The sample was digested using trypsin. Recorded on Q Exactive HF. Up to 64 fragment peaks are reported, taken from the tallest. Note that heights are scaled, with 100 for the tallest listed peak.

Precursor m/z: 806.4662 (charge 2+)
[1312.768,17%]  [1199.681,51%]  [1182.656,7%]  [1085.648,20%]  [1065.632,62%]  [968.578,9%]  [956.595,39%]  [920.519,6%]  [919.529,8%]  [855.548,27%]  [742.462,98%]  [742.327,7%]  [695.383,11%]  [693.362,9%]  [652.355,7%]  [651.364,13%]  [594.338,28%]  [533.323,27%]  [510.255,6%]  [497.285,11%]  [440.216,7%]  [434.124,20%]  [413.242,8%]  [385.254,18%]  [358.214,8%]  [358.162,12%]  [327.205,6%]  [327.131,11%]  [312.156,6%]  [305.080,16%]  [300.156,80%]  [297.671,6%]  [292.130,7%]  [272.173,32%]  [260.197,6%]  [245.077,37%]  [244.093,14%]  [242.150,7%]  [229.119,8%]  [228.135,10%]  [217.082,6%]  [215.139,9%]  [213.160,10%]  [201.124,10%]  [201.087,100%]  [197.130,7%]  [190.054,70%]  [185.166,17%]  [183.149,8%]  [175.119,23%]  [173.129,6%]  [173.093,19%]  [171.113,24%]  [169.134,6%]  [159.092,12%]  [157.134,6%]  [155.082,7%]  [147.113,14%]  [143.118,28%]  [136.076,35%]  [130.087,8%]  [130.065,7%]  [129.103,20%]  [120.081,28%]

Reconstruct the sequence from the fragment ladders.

For the precursor at m/z 806.4662 in charge state 2+, the neutral mass is 1610.918 Da.

y series read C-terminus first; origin at water plus a proton (19.018):
y1 175.119: +156.101 = R
y2 272.173: +97.054 = P
y3 385.254: +113.081 = L/I
y(n) 742.462: +357.208 = residues not identified by this step
y(n) 855.548: +113.086 = L/I
y(n) 956.595: +101.047 = T
y(n) 1085.648: +129.053 = E
y(n) 1199.681: +114.033 = N
y(n) 1312.768: +113.087 = L/I
What is left from the last y ion to MH+: 299.16 = a gap that may be L/I + W (this step gives no order)

b ions: N-terminus first, starting mass one proton (1.007):
b2 201.087: +200.080 = a gap that may be A + E (this step gives no order)
b3 300.156: +99.069 = V
b4 413.242: +113.086 = L/I

Partial sequence: [200.080 Da]VLNETL[357.208 Da]LPR. Each L may be isoleucine.

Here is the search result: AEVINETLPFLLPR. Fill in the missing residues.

200.080 = AE (calculated 200.080)
357.208 = PFL (calculated 357.205)
The whole peptide comes to 1610.903 Da, against 1610.918 measured.

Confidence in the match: 99%
Matched peaks: 175.12 is y1, 272.17 is y2, 385.25 is y3, 742.46 is y6, 855.55 is y7, 956.60 is y8, 1085.65 is y9, 1199.68 is y10, 1312.77 is y11, 201.09 is b2, 300.16 is b3, 413.24 is b4, 1182.66 is y10-NH3, 510.26 is b5-NH3, 173.09 is a2, 185.17 is internal VI-CO, 197.13 is internal TL-H2O, 201.12 is internal EV-CO, 213.16 is internal VI, 215.14 is internal TL, 228.14 is internal IN, 229.12 is internal EV, 244.09 is internal NE, 327.21 is internal VIN, 358.21 is internal LPF, 120.08 is imm. F